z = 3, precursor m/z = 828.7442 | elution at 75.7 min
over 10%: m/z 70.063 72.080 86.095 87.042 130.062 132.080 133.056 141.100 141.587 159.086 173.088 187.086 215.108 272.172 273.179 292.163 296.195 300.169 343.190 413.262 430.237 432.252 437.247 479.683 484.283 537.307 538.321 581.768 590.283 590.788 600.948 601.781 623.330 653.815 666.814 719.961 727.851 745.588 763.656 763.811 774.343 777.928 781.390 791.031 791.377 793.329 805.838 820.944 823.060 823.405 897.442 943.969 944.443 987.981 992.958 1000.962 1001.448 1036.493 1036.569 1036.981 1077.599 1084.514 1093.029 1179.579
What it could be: none found
Observed mass: 2483.211 Da

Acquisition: Sample source (organism): Morus alba. Sample details: material: suspension culture cells; extract: total protein, phenol extraction, tryptic digest. Digestion was done with trypsin. Fragment spectra were generated by CID and measured on 6550 iFunnel Q-TOF LC/MS.